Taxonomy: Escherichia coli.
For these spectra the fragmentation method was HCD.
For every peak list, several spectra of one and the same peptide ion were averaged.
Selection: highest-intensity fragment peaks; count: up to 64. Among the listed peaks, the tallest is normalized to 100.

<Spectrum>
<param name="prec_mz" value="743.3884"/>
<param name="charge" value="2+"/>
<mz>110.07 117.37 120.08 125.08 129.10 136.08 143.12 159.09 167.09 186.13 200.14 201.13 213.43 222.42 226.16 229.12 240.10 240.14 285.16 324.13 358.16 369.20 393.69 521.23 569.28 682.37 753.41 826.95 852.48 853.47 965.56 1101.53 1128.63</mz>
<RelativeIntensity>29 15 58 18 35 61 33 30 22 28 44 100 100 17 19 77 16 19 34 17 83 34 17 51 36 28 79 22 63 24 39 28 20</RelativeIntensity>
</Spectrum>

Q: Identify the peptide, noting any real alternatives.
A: DLEYLVALAEH[Carbamidomethyl]R, probability 0.98

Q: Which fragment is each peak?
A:
110.07,Imm-H
136.08,Imm-Y
201.13,a2+
229.12,b2+
324.13,int EH[Carbamidomethyl]
358.16,b3+
369.20,y2+
521.23,b4+
569.28,y4+
682.37,y5+
753.41,y6+
852.48,y7+
853.47,y7+ M+1
965.56,y8+
1128.63,y9+

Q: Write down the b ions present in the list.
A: b2, b3 and b4.